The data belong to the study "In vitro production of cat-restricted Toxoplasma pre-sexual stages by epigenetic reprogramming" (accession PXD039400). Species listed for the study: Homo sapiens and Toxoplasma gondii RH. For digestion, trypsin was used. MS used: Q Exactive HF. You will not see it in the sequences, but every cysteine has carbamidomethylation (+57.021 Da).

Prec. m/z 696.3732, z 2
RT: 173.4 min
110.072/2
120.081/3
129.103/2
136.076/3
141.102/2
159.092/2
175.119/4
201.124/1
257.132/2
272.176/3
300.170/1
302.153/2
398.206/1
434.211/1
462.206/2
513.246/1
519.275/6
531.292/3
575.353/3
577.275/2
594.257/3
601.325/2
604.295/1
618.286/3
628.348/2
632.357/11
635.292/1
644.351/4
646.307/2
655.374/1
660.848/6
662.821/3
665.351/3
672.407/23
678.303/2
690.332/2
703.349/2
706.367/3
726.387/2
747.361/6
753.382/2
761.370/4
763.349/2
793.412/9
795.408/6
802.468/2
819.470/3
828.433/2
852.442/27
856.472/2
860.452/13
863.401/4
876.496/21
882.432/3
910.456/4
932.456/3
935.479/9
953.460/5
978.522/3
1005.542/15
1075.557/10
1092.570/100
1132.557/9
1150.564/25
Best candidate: LWSEGFPVTSLR
Chance of being right: 0.99
Other candidates: none
PTMs: none
Formula: C65H98N16O18
Monoisotopic mass: 1390.7245 Da
Matched intensity: 44%
Protein match: Cyclin-dependent kinase 2 homolog (BN1205_106290, B6KR18)
Residues: 1029-1040
Observed mass: 1390.732 Da
Residues whose order the peaks leave open: L1-W2, V8-L11
Assignments: 175.119 (y1 +R) | 575.353 (y5) | 672.407 (y6 +P) | 819.470 (y7 +F) | 876.496 (y8 +G) | 1005.542 (y9 +E) | 1092.570 (y10 +S) | 300.170 (b2 +LW) | 655.374 (y6-NH3) | 272.176 (a2) | 201.124 (int. VT) | 302.153 (int. GFP) | 120.081 (immonium F) | 159.092 (immonium W)